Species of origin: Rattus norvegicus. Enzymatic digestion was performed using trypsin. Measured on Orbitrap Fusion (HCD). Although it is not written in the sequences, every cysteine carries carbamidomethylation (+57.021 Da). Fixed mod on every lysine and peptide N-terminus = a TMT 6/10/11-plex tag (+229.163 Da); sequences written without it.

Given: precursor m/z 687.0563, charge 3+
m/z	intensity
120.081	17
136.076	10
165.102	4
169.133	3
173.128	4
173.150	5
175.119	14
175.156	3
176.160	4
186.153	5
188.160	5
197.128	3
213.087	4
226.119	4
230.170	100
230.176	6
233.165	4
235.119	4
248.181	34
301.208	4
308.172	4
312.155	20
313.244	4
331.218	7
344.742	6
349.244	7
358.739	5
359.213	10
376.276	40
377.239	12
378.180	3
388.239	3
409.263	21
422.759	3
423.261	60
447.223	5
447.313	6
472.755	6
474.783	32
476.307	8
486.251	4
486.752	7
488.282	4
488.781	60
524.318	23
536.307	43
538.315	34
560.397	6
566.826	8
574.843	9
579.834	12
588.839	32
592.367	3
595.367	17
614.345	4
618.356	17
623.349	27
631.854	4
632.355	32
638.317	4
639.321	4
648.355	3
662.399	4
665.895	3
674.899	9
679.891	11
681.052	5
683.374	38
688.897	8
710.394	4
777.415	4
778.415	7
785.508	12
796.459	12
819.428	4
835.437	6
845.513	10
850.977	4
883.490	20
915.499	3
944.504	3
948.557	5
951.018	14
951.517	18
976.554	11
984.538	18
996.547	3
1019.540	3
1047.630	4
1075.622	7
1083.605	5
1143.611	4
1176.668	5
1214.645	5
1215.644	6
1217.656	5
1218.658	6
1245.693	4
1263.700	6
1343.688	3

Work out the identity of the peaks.
- whole tag, 230.170
- b3^2, 423.261
- b4^2, 488.781
- y2, 536.307
- y1, 376.276
- y3, 683.374
- b5^2, 538.315
- b7^2, 632.355
- b6^2, 588.839
- b7-18^2, 623.349
- y5, 883.490
- y6, 984.538
- imm(F), 120.081
- y4, 796.459
- b6-18^2, 579.834
- b4, 976.554
- b8-18^2, 679.891
- b3, 845.513
- b1, 359.213
- b8^2, 688.897
- a1, 331.218
- b5, 1075.622
- y8 isotope, 1215.644
- b7, 1263.700
- y8, 1214.645
- a4, 948.557
- b6, 1176.668
- y7, 1083.605
- precursor-18^3, 681.052
- b2^2, 358.739
- y10^2, 850.977
- b7-18, 1245.693
- a5, 1047.630
- y9, 1343.688

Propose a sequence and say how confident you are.
EKEMVTSLFCK
Posterior probability: 99%
Other candidates: none

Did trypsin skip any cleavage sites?
1, located after K2.